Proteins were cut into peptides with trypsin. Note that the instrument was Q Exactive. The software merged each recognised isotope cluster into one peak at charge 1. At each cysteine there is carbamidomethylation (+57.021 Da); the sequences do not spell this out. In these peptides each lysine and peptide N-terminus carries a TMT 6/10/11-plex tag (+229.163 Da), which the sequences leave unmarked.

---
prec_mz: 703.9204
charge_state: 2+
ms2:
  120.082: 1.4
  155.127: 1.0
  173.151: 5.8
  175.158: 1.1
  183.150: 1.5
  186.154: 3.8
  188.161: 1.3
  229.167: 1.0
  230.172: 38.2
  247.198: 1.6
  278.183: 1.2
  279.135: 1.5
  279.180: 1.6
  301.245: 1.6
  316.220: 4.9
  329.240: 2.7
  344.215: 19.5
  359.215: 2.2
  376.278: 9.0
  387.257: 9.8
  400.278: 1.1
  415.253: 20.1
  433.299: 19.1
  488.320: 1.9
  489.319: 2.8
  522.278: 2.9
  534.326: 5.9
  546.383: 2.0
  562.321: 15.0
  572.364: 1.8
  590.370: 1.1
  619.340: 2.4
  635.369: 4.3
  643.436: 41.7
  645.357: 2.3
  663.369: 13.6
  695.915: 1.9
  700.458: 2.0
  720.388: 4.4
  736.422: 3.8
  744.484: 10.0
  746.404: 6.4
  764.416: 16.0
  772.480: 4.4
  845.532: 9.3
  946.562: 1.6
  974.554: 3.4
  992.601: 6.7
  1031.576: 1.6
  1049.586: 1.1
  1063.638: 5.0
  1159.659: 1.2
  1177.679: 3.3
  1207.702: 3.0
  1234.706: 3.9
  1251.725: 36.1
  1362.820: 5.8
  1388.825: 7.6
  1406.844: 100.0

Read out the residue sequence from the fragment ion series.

Precursor: m/z 703.9204; charge: 2+; neutral mass: 1405.826 Da.

y-ion ladder, read starting at the C-terminus, from H2O plus a proton (19.018):
y1 376.278: +357.260 = K(+229.16)
y2 433.299: +57.021 = G
y3 546.383: +113.084 = L/I
y4 643.436: +97.053 = P
y5 744.484: +101.048 = T
y6 845.532: +101.048 = T
y7 992.601: +147.069 = F
y8 1063.638: +71.037 = A
Mass difference, last y ion to MH+: 343.20 = N with the terminal +229.16

b series (read from the N-terminus; start 1.007, a proton):
b1 344.215: +343.208 = N with the terminal +229.16
b2 415.253: +71.038 = A
b3 562.321: +147.068 = F
b4 663.369: +101.048 = T
b5 764.416: +101.047 = T
b7 974.554: +210.138 = a gap that could be L/I + P
b8 1031.576: +57.022 = G
Step from the last b ion to MH+ less water: 357.25 = K(+229.16)

The peptide that matches is NAFTTPIGK, with a calculated mass of 1405.833 Da. The masses do not tell L from I, so that choice is not read from the ladders.

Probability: 0.99
Peak labels: 376.278 is y1; 433.299 is y2; 546.383 is y3; 643.436 is y4; 744.484 is y5; 845.532 is y6; 992.601 is y7; 1063.638 is y8; 344.215 is b1; 415.253 is b2; 562.321 is b3; 663.369 is b4; 764.416 is b5; 974.554 is b7; 1031.576 is b8; 645.357 is b4-18; 746.404 is b5-18; 316.220 is a1; 387.257 is a2; 534.326 is a3; 635.369 is a4; 736.422 is a5; 946.562 is a7; 1406.844 is precursor; 120.082 is immonium F; 230.172 is intact tag